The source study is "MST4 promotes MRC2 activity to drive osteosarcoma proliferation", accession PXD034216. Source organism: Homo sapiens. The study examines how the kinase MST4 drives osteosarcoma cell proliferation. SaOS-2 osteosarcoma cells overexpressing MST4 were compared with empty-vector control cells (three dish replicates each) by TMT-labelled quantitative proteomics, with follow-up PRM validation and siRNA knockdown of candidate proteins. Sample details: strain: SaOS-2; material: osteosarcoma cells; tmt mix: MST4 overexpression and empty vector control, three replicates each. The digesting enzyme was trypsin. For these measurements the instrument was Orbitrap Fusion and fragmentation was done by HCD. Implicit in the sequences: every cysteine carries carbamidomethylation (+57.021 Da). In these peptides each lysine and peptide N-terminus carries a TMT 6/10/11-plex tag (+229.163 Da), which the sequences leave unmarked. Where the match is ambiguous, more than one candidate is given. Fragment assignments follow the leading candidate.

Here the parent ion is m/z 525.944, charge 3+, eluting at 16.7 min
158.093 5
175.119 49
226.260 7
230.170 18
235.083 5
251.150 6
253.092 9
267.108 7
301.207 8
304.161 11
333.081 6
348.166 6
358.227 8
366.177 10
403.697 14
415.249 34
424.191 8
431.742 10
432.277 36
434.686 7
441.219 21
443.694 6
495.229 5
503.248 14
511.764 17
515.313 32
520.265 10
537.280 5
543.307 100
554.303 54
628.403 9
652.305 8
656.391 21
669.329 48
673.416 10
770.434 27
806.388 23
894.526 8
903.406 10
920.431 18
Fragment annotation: 158.09 = y1-NH3; 175.12 = y1; 230.17 = whole tag; 251.15 = int. LH; 253.09 = int. HD; 267.11 = int. HE; 301.21 = b1; 304.16 = y2; 358.23 = b2; 366.18 = int. HDL; 403.70 = y6^2+; 415.25 = b3; 424.19 = y3-NH3; 441.22 = y3; 503.25 = b8-NH3^2+; 511.76 = b8^2+; 515.31 = a4; 520.27 = precursor-NH3^3+; 537.28 = y4-NH3; 543.31 = b4; 554.30 = y4; 652.31 = y5-NH3; 656.39 = b5; 669.33 = y5; 770.43 = b6; 806.39 = y6; 903.41 = y7-NH3; 920.43 = y7
Call: AGGQINHDLHER [firm]
Formula: C63[13C]4H107N22[15N]O21; Theoretical neutral mass: 1574.8116 Da; Bond coverage: 11 of 11; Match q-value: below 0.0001; Protein: Midasin (MDN1, Q9NU22); Residues: 82-93; Organism: Homo sapiens; Order not shown by the fragments: none